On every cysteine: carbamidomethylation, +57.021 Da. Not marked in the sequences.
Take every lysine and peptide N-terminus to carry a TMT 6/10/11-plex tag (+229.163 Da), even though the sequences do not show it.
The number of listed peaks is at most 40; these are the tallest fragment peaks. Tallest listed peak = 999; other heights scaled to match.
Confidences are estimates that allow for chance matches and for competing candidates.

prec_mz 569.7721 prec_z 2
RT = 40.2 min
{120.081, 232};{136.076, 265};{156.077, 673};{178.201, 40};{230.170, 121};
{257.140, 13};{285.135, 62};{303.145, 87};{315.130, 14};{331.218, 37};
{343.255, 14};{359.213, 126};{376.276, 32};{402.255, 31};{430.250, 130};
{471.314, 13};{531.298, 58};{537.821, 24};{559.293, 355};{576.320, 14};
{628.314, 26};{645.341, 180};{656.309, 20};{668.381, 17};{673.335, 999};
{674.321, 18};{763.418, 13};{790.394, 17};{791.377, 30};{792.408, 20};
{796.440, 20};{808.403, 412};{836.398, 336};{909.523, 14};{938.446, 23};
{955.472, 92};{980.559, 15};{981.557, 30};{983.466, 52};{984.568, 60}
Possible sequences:
1. EAENYFH - high
Mods: only the fixed ones | Monoisotopic mass: 1137.5294 Da | Precursor mass error: +0.2 ppm | Bonds covered: 6 of 6 | Protein match: Pyridoxine-5'-phosphate oxidase (Pnpo, Q91XF0) | Location: 153-159 | Precursor neutral mass: 1137.530 Da | Peptide ends: one end was not made by the enzyme
Fragment annotation: {"imm(F)": 120.081, "imm(Y)": 136.076, "y1+": 156.077, "intact tag": 230.170, "y2-H2O+": 285.135, "y2+": 303.145, "int(AEN)": 315.130, "a1+": 331.218, "b1+": 359.213, "a2+": 402.255, "b2+": 430.250, "a3+": 531.298, "b3+": 559.293, "a4+": 645.341, "b4-NH3+": 656.309, "b4+": 673.335, "a5+": 808.403, "b5+": 836.398, "a6+": 955.472, "b6+": 983.466}

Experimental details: Sample: Mus musculus. Digested with trypsin. Recorded with HCD fragmentation (instrument: Orbitrap Fusion Lumos).